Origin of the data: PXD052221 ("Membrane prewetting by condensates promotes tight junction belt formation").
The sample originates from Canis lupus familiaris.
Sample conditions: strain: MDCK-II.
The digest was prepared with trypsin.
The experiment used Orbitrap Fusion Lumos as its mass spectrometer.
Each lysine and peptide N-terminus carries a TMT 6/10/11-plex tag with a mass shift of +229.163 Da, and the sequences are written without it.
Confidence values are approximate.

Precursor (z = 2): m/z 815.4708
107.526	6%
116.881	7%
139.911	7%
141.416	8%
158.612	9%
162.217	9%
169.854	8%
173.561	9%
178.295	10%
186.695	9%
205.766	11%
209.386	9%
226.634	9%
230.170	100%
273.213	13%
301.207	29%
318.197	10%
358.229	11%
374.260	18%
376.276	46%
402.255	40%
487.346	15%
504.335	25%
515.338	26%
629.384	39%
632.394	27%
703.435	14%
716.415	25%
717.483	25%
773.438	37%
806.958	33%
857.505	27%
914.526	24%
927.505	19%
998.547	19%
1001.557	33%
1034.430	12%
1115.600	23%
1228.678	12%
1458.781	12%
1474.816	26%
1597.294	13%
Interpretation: ATLNSGPGAQQK
Est. probability: 99%
Theoretical neutral mass: 1628.9252 Da | Error: +1.2 ppm | Bonds covered: 10 of 11 | Measured neutral mass: 1628.927 Da | Order not fixed by the main ion series: P7-G8
Ion assignments:
- 230.17: tag ion
- 273.21: a1+
- 301.21: b1+
- 374.26: a2+
- 376.28: y1+
- 402.26: b2+
- 487.35: a3+
- 504.34: y2+
- 515.34: b3+
- 629.38: b4+
- 632.39: y3+
- 703.44: y4+
- 716.42: b5+
- 773.44: b6+
- 806.96: precursor-NH3++
- 857.51: y6+
- 914.53: y7+
- 927.51: b8+
- 998.55: b9+
- 1001.56: y8+
- 1115.60: y9+
- 1228.68: y10+